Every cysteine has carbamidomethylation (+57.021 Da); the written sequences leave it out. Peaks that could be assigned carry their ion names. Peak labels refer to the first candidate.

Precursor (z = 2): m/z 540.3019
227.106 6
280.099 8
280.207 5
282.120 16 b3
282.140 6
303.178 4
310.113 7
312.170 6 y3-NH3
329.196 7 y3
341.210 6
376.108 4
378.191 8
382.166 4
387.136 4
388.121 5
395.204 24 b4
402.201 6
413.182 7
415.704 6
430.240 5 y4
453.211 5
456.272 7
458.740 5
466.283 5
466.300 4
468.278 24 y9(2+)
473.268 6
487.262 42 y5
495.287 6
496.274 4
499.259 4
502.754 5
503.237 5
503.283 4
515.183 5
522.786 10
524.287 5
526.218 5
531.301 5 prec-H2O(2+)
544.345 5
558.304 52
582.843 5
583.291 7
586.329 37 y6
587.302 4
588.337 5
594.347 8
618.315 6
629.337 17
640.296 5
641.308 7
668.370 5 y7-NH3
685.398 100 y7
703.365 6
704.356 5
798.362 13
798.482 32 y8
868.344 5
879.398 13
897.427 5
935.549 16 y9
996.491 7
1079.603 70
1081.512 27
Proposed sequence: GSHIVVGTPGR - confident
Molecular formula: C46H78N16O14
Precursor mass error: +0.8 ppm
Intensity explained: 42%
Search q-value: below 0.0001
Observed mass: 1078.589 Da
Order not shown by the fragments: G1-S2, P9-R11

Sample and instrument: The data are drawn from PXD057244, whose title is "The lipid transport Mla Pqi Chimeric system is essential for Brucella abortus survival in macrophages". Taxon: Brucella abortus. Conditions of this sample: material: cell lysate; extract: Strep-tag affinity pull-down of MpcA (MagStrep XT beads). Cleavage enzyme: trypsin. The mass spectrometer used for acquisition was timsTOF Pro.